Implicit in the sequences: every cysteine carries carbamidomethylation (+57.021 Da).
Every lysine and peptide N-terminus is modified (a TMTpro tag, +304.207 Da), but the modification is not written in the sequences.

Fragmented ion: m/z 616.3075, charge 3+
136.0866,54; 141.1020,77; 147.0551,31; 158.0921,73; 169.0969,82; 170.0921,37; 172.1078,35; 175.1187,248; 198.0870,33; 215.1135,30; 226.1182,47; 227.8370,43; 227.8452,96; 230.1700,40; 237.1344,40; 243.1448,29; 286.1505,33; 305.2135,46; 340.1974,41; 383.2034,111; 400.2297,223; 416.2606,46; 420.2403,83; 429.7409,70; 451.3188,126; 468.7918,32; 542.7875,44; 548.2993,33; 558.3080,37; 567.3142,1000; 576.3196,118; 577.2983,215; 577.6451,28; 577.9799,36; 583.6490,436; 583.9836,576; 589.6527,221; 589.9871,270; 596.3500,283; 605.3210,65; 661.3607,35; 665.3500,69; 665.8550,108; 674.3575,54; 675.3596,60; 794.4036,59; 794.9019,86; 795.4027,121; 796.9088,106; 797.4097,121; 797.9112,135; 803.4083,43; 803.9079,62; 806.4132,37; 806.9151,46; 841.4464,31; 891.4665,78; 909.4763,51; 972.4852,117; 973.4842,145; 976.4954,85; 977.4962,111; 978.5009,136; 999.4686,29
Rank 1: DAGGPRPES(+79.97)PVPAGR (confident)
Formula: C69[13C]7H125N22[15N]2O27P | Monoisotopic mass: 1845.9059 Da | Mass error: -2.8 ppm | Matched intensity: 42% | Bonds covered: 8 of 14 | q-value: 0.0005 | Protein: Phosphatidylserine synthase 2 (PTDSS2, Q9BVG9) | Neutral mass: 1845.901 Da
Ion assignments: 158.0921 y1-NH3, 175.1187 y1, 215.1135 y2-NH3, 226.1182 internal-PAG, 286.1505 y3-NH3, 305.2135 intact tag, 383.2034 y4-NH3, 400.2297 y4, 420.2403 b1, 429.7409 b6²⁺, 542.7875 b8²⁺, 548.2993 b3, 577.2983 b9-H3PO4²⁺, 583.6490 precursor-H3PO4³⁺, 583.9836 precursor-H3PO4³⁺+i, 596.3500 y6, 605.3210 b4, 665.3500 y14-H3PO4²⁺, 665.8550 y14-H3PO4²⁺+i, 675.3596 b11-H3PO4²⁺, 841.4464 b6-NH3, 891.4665 y9-H3PO4

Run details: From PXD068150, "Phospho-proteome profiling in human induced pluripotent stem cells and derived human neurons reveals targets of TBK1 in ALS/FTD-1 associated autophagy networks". The material is from Homo sapiens. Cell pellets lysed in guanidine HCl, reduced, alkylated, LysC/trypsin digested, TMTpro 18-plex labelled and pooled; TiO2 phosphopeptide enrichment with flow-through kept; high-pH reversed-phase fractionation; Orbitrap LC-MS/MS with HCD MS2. Experimental condition: method: TMTpro 18-plex, Orbitrap HCD MS2. The peptides result from digestion with trypsin. Fragmentation was done with HCD.